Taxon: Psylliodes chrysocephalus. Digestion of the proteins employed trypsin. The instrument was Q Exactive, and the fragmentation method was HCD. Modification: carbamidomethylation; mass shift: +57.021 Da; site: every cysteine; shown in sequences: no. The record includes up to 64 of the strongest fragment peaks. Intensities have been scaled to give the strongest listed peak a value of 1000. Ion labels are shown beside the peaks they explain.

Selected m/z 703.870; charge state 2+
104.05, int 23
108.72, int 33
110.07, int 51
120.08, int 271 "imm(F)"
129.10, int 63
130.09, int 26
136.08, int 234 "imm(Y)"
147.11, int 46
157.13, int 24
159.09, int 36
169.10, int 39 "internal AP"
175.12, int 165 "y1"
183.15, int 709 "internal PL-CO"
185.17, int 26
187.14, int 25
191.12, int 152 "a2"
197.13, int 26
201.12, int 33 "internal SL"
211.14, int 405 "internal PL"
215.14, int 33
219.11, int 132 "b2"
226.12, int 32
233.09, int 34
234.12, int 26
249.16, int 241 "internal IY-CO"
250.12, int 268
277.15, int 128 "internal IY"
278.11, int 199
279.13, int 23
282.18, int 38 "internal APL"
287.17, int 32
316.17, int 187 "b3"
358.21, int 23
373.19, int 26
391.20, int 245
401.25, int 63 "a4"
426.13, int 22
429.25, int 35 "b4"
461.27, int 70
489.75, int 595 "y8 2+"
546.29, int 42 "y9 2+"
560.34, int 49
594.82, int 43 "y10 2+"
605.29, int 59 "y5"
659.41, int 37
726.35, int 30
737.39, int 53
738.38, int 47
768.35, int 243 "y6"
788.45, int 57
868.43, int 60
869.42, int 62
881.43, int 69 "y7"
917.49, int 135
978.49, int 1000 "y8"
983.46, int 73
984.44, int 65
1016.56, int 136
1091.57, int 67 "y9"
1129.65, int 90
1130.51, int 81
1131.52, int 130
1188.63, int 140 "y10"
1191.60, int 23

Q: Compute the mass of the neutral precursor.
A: The calculation (m/z − 1.00728) × 2 returns 1405.725 Da.

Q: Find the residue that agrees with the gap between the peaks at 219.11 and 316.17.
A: A difference of 97.06 is observed; it matches proline (P), residue mass 97.05.

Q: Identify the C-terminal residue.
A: Arginine, R.

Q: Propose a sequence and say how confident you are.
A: FAPLPIYDSLDR
How sure: almost certain, 99%